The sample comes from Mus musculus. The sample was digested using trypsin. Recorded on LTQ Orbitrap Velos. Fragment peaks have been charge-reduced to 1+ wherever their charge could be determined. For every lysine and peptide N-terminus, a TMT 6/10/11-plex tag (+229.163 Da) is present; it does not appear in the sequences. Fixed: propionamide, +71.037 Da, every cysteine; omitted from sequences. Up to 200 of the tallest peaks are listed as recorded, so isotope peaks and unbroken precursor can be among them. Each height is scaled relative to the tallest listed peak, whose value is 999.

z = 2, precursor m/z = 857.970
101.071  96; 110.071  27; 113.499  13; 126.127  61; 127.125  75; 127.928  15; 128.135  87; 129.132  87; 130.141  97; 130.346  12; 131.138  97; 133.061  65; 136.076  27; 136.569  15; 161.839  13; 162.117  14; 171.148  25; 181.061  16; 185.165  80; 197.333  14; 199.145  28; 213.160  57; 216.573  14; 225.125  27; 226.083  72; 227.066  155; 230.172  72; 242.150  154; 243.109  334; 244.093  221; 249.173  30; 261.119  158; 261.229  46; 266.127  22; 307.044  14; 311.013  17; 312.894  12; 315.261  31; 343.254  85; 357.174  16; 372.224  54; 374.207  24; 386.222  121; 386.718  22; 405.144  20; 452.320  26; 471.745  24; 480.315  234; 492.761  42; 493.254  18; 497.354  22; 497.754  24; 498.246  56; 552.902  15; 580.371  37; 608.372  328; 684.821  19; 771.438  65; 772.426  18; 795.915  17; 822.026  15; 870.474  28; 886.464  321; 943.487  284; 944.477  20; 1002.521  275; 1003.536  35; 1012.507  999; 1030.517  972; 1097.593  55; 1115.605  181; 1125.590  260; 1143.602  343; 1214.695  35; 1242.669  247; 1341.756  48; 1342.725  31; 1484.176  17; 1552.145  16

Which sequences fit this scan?
LHQYDGSIVVIQN
Conf.: 0.99
Lower-ranked matches: nothing close

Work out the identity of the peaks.
y_1	133.061
y_2	261.119
y_3	374.207
b_1	343.254
b_2	480.315
b_3	608.372
b_4	771.438
b_5	886.464
b_6	943.487
b_7	1030.517
b_8	1143.602
b_9	1242.669
y_2-H2O	243.109
y_2-NH3	244.093
y_3-NH3	357.174
b_7-H2O	1012.507
b_8-H2O	1125.590
a_1	315.261
a_2	452.320
a_3	580.371
a_7	1002.521
a_8	1115.605
int(VV-CO)	171.148
int(IV-CO)	185.165
int(VV)	199.145
int(IV)	213.160
int(IQ)	242.150
int(HQ)	266.127
imm. Q	101.071
imm. H	110.071
imm. Y	136.076
whole tag	230.172
reporter	126.127
reporter	127.125
reporter	128.135
reporter	129.132
reporter	130.141
reporter	131.138

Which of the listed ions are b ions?
b1, b2, b3, b4, b5, b6, b7, b8 and b9.